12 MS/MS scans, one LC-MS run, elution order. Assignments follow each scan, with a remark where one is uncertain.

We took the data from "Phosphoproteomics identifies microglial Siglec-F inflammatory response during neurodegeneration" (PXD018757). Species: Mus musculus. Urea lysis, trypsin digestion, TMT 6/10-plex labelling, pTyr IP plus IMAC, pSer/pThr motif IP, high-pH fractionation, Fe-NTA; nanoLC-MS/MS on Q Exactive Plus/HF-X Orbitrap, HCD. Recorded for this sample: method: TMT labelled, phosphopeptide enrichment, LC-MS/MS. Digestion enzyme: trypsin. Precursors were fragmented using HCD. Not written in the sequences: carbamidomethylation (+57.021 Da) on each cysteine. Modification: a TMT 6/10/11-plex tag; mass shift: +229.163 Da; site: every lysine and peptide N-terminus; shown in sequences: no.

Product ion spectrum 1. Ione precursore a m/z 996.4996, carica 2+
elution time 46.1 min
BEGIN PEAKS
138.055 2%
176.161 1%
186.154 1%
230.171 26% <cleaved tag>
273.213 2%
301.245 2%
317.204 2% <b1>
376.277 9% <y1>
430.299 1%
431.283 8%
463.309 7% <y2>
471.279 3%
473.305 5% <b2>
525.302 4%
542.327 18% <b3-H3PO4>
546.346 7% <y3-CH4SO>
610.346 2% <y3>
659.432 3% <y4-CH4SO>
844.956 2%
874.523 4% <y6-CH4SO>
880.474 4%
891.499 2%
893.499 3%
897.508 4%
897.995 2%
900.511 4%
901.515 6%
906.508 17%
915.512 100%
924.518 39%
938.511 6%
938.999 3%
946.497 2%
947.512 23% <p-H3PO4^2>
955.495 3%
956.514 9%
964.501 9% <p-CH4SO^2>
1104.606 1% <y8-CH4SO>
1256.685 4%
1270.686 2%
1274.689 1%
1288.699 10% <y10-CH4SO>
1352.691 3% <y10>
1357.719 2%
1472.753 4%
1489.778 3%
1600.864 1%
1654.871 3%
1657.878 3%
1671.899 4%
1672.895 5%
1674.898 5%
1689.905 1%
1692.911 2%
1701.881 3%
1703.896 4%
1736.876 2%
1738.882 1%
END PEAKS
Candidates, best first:
#1 SRS[Phospho]PSTESQLM[Oxidation]SK, high, 98%
Species: Mus musculus
Residues the ladder does not order: P4-L10

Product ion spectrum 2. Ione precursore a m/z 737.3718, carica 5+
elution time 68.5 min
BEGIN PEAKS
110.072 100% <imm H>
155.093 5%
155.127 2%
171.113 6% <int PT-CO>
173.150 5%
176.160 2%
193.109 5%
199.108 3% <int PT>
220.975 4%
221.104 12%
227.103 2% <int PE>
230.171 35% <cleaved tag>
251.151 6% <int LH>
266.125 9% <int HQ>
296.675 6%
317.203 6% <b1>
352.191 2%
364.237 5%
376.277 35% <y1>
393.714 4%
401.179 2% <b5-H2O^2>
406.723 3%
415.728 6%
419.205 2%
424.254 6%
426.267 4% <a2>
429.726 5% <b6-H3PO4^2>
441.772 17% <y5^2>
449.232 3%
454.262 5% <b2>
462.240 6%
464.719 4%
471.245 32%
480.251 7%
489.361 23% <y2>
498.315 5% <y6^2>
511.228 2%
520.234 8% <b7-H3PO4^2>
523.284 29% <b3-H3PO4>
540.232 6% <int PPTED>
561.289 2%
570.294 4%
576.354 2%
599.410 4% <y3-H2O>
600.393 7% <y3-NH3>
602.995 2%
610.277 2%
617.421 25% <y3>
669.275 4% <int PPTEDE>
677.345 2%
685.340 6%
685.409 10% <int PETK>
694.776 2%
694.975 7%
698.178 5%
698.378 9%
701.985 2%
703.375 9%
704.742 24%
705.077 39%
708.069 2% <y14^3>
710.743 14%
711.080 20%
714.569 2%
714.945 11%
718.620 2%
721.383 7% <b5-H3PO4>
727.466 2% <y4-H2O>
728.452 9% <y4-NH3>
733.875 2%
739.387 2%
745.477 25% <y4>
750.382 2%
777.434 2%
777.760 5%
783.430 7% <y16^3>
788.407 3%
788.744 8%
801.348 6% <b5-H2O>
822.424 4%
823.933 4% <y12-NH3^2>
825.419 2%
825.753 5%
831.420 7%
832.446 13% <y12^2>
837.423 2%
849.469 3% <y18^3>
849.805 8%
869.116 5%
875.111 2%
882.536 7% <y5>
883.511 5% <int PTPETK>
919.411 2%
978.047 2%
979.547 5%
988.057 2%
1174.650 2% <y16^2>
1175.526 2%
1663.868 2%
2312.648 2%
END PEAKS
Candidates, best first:
#1 SHS[Phospho]PTHT[Phospho]PTPETKPPTEDELHQQIK, medium, 65%
#2 SHS[Phospho]PTHTPT[Phospho]PETKPPTEDELHQQIK, very low, 30%
The doubt is over which residue is modified.
Species: Mus musculus

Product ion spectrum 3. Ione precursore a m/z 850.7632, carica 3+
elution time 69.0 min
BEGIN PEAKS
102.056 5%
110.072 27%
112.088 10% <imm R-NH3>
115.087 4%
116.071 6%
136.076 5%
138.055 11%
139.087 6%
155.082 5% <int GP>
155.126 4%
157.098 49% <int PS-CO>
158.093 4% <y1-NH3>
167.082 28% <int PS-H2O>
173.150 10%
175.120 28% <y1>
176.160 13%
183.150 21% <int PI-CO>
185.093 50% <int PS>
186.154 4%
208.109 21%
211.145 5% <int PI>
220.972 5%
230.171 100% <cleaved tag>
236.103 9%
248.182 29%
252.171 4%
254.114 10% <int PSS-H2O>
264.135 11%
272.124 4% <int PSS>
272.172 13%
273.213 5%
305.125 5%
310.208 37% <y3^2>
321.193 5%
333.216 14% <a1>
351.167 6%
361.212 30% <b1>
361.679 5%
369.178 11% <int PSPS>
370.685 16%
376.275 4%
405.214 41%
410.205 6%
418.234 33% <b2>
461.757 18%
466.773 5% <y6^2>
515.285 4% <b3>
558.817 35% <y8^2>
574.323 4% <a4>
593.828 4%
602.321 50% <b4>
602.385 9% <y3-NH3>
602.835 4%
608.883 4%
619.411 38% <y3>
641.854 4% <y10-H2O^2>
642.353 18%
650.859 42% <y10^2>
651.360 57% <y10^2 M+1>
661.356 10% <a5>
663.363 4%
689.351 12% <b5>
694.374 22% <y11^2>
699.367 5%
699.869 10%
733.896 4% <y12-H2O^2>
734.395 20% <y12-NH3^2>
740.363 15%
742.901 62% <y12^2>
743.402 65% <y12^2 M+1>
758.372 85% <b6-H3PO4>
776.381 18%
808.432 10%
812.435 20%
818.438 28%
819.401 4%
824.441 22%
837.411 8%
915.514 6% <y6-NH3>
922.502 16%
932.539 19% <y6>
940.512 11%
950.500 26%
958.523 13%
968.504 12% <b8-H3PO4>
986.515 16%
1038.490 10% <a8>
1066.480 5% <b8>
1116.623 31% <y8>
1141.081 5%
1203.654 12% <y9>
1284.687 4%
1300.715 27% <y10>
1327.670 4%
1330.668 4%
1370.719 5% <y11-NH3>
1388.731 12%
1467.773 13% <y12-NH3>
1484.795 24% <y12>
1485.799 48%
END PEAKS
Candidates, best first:
#1 MGPSSS[Phospho]PIPSPSPSPTDSKR, high, 98%
Species: Mus musculus
Residues the ladder does not order: S6-I8, P13-S14, P15-D17, S18-K19

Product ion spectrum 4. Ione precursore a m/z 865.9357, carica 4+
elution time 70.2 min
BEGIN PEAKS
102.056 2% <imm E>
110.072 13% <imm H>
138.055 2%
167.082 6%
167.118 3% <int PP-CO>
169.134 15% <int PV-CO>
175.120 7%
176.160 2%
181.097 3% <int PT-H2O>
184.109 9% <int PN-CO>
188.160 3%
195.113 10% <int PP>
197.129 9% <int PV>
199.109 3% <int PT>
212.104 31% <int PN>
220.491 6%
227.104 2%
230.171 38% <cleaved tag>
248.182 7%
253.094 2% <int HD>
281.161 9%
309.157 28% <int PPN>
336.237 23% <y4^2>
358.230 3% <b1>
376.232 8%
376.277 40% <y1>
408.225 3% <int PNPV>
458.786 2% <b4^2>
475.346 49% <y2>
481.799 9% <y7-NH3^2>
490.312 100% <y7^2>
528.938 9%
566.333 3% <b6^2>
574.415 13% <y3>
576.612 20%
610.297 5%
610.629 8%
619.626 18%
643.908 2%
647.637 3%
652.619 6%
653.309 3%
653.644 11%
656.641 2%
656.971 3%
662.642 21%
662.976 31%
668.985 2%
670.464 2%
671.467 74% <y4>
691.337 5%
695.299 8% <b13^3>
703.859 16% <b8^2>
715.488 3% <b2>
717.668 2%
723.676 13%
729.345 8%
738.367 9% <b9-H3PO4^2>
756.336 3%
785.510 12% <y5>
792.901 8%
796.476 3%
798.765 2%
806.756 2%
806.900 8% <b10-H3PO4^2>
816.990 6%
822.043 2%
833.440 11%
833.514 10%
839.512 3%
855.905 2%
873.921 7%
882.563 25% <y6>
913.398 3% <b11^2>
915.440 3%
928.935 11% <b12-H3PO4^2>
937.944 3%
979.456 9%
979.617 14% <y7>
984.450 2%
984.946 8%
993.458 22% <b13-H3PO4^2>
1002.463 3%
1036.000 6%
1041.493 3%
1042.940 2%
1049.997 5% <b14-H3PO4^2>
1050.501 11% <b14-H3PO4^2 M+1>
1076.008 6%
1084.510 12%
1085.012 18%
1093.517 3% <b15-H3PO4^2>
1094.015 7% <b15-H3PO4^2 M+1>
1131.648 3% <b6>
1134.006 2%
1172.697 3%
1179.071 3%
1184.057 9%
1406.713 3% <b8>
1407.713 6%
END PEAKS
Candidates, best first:
#1 QKSNSQCDS[Phospho]HDEEISPTPPNPVVK, high, 99%
Species: Mus musculus
Residues the ladder does not order: S3-N4, S5-Q6, C7-D8, S9-D11, I14-T17

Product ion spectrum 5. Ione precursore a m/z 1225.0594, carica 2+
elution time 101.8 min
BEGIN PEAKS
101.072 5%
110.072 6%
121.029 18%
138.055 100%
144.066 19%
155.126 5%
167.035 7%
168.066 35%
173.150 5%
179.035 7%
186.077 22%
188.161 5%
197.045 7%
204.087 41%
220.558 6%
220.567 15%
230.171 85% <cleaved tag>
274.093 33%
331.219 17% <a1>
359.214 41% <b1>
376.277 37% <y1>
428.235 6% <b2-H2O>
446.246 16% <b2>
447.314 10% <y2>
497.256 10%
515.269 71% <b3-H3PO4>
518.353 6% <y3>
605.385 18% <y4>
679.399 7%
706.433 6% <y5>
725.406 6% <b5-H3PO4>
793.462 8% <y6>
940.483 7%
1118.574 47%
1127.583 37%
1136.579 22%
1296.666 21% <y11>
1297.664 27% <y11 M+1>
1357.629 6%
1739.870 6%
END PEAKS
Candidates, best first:
#1 ESS[Phospho]PLYS[Phospho]PGFSDSTSAAK, medium, 75%
#2 ESS[Phospho]PLY[Phospho]SPGFSDSTSAAK, very low, 20%
The doubt is over which residue is modified.
Species: Mus musculus

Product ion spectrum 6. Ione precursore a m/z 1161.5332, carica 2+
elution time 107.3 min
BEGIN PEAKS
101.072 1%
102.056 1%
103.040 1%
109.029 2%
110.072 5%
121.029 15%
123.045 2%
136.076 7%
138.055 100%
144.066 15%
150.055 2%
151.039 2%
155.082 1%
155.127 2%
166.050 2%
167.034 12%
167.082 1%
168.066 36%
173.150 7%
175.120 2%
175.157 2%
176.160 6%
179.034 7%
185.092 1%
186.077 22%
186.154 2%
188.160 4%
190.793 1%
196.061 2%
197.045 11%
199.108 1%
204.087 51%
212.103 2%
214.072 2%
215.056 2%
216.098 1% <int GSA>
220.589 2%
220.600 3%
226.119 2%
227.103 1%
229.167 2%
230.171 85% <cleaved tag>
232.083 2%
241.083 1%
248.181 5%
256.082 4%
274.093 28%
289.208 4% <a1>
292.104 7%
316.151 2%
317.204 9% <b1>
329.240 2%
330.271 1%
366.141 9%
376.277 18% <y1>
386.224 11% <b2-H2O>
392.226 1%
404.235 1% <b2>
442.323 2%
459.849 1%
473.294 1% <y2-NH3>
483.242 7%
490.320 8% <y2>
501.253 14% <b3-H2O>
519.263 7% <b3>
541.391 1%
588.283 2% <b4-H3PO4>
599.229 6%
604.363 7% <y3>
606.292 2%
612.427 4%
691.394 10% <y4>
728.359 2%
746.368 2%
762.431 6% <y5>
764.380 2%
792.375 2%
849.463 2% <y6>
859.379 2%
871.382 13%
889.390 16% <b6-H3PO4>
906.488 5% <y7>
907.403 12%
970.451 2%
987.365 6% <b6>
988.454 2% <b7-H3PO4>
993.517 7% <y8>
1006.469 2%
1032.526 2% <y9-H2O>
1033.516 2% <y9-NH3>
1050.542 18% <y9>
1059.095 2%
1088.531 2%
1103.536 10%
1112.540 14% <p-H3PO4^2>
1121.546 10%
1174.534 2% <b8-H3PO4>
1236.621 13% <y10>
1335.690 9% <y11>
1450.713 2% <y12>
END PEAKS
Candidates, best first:
#1 SSDS[Phospho]WDVWGSGSASNNK, fairly high, 90%
#2 SS[Phospho]DSWDVWGSGSASNNK, very low, 10%
The doubt is over which residue is modified.
Species: Mus musculus
Residues the ladder does not order: S4-W5

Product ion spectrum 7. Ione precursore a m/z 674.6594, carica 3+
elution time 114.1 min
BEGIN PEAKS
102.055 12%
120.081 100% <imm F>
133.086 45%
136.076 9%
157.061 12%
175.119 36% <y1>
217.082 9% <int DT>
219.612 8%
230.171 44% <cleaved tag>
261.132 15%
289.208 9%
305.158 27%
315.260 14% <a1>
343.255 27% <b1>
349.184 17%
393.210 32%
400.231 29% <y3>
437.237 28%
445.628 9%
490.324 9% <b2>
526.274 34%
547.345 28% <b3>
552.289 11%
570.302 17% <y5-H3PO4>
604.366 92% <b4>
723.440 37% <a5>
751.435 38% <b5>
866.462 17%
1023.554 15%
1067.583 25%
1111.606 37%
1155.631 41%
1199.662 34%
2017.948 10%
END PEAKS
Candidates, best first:
#1 LFGGFNSSDTVTS[Phospho]PQR, medium, 75%
#2 LFGGFNSSDTVT[Phospho]SPQR, very low, 15%
The doubt is over which residue is modified.
Species: Mus musculus

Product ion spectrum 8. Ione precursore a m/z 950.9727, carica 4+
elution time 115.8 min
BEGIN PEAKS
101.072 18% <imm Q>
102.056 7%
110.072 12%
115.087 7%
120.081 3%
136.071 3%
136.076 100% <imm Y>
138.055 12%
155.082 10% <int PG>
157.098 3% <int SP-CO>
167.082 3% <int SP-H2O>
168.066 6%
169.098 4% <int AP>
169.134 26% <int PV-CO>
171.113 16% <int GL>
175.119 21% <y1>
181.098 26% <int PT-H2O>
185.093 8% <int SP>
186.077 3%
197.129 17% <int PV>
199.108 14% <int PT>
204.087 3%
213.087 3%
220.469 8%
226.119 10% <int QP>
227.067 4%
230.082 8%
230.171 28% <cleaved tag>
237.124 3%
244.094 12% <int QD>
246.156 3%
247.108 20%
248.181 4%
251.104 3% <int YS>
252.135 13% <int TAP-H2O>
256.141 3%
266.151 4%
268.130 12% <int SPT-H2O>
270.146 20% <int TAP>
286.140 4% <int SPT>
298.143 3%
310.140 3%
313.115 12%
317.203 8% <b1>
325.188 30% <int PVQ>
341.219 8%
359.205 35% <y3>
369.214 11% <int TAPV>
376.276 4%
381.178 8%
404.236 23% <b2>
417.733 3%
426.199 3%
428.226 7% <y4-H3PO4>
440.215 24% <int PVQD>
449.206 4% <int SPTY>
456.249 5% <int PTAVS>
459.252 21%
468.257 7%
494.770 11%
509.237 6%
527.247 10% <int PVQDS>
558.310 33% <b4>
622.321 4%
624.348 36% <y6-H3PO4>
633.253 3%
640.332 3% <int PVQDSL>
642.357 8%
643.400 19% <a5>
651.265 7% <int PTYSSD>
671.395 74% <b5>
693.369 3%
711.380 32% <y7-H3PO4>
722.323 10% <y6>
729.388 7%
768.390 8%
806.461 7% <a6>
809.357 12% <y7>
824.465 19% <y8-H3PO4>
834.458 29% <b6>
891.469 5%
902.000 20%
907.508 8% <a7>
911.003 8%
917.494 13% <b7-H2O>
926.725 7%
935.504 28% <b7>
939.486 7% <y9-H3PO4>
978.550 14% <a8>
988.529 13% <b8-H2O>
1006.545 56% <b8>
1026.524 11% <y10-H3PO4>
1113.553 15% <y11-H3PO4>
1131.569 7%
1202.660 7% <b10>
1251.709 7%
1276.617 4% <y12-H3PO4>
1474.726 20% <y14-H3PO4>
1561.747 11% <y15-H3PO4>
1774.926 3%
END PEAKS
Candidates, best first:
#1 SSPGLYTAPVQDSLQPTAVSPTYSSDISPVS[Phospho]PSR, high, 99%
Species: Mus musculus
Residues the ladder does not order: P3-G4, P9-V10, Q11-I27, P29-S31, P32-S33

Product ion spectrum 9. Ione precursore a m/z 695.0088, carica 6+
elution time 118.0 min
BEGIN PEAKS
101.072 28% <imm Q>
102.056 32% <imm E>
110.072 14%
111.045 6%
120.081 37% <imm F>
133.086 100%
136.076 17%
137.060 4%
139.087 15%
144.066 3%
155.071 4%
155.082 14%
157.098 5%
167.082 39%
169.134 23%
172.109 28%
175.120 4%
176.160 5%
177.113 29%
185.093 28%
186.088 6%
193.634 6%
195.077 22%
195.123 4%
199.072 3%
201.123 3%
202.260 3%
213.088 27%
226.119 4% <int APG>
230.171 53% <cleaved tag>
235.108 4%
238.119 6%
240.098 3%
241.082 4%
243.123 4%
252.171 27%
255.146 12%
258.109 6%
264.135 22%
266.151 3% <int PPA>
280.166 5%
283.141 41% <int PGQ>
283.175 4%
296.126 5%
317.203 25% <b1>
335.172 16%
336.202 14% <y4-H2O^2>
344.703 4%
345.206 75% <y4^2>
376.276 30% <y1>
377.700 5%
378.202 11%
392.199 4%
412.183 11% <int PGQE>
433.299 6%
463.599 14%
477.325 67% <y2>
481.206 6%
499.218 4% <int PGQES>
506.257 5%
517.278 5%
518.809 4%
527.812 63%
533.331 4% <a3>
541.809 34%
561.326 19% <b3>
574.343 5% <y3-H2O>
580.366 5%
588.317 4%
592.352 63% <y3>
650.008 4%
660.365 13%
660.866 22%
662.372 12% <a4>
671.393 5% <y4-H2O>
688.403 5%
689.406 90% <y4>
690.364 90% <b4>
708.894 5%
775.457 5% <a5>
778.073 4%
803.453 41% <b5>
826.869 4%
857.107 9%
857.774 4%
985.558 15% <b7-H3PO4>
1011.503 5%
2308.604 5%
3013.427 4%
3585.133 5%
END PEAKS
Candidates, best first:
#1 SPFEIIS[Phospho]PPAS[Phospho]PPEM[Oxidation]TGQRVPSAPGQESPVPDTK, low, 45%
#2 SPFEIIS[Phospho]PPASPPEM[Oxidation]TGQRVPSAPGQES[Phospho]PVPDTK, very low, 30%
#3 SPFEIIS[Phospho]PPASPPEM[Oxidation]TGQRVPS[Phospho]APGQESPVPDTK, very low, 5%
The doubt is over which residue is modified.
Species: Mus musculus

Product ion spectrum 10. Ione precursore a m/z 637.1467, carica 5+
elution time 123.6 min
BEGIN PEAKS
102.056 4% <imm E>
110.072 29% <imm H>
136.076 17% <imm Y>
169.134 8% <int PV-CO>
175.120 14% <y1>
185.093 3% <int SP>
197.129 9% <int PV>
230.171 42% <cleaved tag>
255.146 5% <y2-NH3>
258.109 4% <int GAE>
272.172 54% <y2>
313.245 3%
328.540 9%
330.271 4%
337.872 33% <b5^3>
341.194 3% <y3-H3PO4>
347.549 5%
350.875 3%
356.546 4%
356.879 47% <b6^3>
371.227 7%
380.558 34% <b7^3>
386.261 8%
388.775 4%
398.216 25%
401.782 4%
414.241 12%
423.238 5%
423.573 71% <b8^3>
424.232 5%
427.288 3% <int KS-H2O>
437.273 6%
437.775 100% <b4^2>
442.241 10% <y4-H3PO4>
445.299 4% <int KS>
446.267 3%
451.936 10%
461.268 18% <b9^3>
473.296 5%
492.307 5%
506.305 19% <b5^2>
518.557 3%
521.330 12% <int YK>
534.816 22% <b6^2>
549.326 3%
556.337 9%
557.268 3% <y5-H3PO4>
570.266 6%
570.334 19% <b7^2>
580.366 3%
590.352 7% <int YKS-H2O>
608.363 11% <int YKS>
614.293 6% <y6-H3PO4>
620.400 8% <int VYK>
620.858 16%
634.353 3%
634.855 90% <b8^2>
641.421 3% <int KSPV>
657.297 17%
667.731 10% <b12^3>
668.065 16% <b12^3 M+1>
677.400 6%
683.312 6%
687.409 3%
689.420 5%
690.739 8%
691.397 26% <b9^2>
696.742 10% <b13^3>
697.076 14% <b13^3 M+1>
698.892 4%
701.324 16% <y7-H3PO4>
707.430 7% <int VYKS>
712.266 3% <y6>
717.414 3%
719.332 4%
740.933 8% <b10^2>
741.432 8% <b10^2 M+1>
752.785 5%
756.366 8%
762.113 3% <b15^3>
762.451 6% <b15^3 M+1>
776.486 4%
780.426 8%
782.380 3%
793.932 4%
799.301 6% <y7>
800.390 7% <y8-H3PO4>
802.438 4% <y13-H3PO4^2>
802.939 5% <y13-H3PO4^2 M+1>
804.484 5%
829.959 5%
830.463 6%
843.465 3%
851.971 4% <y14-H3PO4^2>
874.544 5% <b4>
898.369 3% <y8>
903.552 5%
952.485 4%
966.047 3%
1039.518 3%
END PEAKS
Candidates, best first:
#1 AKTDHGAEIVYKSPVVSGDTS[Phospho]PR, fairly high, 95%
Species: Mus musculus
Residues the ladder does not order: A1-D4, Y11-K12, P14-V15, G18-S21

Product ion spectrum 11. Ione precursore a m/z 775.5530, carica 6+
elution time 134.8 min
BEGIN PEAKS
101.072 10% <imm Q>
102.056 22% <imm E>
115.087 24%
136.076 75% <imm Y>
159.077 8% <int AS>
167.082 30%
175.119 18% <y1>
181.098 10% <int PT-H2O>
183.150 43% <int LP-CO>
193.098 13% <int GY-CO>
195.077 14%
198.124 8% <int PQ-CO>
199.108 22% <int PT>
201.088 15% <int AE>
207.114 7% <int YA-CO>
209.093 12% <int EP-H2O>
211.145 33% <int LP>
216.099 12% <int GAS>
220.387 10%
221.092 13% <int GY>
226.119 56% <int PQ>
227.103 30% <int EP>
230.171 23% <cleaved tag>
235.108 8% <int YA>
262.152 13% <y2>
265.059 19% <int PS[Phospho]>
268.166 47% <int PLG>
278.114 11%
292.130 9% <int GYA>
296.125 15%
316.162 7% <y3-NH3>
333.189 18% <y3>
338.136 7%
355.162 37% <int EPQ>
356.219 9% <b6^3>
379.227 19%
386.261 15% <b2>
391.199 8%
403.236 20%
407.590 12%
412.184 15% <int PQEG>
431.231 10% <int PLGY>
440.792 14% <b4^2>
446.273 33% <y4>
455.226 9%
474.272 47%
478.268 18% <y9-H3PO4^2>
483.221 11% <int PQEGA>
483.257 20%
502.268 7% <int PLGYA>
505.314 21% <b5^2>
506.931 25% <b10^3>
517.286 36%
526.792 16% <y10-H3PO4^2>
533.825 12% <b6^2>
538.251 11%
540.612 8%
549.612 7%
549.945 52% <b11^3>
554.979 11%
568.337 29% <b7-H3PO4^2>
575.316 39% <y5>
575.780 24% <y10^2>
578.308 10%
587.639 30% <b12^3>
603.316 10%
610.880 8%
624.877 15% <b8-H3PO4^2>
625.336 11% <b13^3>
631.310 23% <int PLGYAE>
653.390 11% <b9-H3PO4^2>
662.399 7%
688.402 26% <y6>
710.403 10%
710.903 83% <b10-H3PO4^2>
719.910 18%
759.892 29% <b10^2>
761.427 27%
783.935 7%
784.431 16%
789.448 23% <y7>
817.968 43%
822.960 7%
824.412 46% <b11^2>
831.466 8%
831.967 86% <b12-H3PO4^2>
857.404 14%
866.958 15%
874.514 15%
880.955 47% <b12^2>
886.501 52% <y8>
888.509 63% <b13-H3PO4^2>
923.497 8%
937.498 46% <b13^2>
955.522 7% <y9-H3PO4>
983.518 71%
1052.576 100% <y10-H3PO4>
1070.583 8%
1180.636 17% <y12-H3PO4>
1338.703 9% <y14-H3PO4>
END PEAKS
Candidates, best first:
#1 GVHKEGS[Phospho]LGDELLPLGYAEPEPQEGASAGAPS[Phospho]PTLELASR, high, 99%
Species: Mus musculus
Residues the ladder does not order: G1-V2, H3-K4, S7-D10, P14-A30, P31-S32

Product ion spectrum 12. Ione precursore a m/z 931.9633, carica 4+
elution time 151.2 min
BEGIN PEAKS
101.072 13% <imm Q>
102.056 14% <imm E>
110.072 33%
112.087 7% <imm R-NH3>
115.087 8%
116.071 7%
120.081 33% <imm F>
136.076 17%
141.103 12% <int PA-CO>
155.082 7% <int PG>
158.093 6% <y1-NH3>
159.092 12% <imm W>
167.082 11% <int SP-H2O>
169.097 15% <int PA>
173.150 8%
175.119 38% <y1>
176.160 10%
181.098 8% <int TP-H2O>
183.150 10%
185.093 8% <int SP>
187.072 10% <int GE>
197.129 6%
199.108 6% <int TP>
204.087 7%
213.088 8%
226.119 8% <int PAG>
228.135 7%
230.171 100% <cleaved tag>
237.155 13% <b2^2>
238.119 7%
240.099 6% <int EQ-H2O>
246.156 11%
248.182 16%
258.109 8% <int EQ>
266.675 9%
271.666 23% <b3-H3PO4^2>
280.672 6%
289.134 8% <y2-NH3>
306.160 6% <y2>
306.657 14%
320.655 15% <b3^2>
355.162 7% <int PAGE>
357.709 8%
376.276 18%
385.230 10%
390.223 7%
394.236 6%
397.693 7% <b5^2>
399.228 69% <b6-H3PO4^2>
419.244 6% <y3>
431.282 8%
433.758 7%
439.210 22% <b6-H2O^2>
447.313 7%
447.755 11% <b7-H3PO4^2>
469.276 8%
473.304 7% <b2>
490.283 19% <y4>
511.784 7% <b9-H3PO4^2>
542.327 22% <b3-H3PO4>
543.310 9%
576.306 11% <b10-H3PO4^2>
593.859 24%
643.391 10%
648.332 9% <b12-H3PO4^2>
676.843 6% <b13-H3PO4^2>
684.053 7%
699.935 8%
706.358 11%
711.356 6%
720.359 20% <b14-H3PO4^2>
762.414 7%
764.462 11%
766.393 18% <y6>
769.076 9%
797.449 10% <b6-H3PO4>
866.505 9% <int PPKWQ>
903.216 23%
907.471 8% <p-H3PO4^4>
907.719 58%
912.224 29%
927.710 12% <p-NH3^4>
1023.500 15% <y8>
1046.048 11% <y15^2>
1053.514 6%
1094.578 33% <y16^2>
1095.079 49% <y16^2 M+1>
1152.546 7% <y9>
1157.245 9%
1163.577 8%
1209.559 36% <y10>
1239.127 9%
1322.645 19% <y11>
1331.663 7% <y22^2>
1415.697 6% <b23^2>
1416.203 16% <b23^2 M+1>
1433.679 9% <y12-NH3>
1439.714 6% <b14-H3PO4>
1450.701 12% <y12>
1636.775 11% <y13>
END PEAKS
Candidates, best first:
#1 SRS[Phospho]PGTPAGEGSGSPPKWQIGEQEFEALMR, medium, 70%
#2 SRSPGT[Phospho]PAGEGSGSPPKWQIGEQEFEALMR, very low, 25%
The doubt is over which residue is modified.
Species: Mus musculus